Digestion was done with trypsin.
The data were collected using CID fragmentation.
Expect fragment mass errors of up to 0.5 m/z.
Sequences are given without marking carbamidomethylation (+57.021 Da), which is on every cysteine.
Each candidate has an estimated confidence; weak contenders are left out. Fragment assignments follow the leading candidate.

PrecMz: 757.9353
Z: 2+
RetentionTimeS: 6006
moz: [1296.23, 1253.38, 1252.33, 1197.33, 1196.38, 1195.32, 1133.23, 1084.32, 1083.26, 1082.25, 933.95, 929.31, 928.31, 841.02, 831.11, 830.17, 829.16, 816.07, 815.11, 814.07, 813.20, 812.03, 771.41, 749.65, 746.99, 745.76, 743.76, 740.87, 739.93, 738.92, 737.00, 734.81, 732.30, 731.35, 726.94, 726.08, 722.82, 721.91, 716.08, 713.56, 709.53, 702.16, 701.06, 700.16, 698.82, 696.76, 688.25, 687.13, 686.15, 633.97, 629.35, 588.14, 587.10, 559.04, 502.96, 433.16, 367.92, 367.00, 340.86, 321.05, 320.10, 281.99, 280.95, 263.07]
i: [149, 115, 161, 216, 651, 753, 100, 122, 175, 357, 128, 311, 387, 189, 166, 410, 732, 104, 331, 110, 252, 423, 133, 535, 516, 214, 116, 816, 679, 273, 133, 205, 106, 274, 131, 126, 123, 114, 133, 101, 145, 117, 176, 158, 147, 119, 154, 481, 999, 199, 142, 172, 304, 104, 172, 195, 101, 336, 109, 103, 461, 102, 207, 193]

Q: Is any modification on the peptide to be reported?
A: No reportable modification.

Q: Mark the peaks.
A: y7 686.15 | b11 1195.32 | b7 829.16 | b11+i 1196.38 | precursor-NH3(2+) 749.65 | y7+i 687.13 | y3 320.10 | b7+i 830.17 | y9 928.31 | b10 1082.25 | y8 815.11 | b5 587.10 | y4 433.16 | y2 263.07 | b10+i 1083.26 | b12 1252.33 | b6 700.16 | y6 629.35 | b12+i 1253.38 | y8+i 816.07 | a5 559.04

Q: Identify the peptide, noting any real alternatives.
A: IFVNILEGPVIGPF (99%)

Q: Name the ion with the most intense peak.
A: At m/z 686.15 the ion is y7, which denotes the last 7 residues (GPVIGPF), charge 1+.

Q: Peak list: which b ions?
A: b5, b6, b7, b10, b11 and b12.

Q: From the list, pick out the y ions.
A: y2, y3, y4, y6, y7, y8 and y9.